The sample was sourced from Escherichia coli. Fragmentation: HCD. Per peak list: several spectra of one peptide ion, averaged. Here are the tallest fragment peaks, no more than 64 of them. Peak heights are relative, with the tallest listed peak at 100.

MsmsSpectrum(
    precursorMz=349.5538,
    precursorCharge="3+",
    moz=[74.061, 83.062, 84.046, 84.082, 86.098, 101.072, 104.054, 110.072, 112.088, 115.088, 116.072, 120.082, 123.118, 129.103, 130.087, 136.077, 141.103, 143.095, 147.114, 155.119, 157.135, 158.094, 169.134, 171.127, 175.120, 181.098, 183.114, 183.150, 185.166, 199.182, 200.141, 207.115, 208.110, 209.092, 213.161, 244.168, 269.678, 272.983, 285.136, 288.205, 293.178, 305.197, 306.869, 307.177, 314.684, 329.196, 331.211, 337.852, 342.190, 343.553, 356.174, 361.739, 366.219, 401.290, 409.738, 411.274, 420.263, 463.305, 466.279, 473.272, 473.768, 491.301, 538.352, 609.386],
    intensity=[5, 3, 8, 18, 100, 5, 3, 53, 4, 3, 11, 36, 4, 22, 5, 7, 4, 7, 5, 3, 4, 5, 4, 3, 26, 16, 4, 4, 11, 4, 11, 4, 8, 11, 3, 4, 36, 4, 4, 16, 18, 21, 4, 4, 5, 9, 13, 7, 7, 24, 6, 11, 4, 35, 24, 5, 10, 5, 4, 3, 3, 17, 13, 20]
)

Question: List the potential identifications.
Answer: QPVIAHLIR, probability 0.99

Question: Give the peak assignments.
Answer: y1+ 175.120; y2+ 288.205; y3+ 401.290; y4+ 538.352; y4++ 269.678; y5+ 609.386; y5++ 305.197; y6++ 361.739; y7++ 411.274; y8+++ 306.869; y1-NH3+ 158.094; b2-H2O+ 208.110; b2-NH3+ 209.092; b3-H2O+ 307.177; b4-H2O+ 420.263; b5-H2O+ 491.301; b6-H2O++ 314.684; a1+ 101.072; precursor-H2O+++ 343.553; internal VI-CO 185.166; internal VI 213.161; imm(Q-NH3) 84.046; imm(L/I) 86.098; imm(H) 110.072; imm(R-NH3) 112.088